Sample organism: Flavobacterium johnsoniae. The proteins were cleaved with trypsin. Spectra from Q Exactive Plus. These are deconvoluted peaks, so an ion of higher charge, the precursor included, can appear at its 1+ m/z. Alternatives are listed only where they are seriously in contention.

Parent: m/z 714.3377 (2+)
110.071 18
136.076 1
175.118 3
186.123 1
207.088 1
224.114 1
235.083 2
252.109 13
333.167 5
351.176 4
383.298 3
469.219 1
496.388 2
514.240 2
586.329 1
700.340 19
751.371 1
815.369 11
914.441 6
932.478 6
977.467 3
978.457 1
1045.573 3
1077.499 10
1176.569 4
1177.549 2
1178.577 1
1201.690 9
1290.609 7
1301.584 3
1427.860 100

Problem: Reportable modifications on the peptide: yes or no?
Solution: Reportable modification: yes; deamidation on N6.

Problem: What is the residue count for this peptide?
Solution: The peptide has 12 residues.

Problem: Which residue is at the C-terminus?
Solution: R (arginine).

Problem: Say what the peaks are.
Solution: 700.340 -> y_6; 110.071 -> Imm-H; 252.109 -> b_2; 815.369 -> y_7; 1077.499 -> y_9; 1290.609 -> y_11; 914.441 -> y_8; 333.167 -> b_3-H2O; 351.176 -> b_3; 1176.569 -> y_10; 175.118 -> y_1; 235.083 -> b_2-NH3; 514.240 -> b_4; 224.114 -> a_2; 136.076 -> Imm-Y

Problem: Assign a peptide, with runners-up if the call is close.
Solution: HNVYVN[+0.9840]AGFYSR, very high

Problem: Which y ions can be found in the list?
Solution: y1, y6, y7, y8, y9, y10 and y11.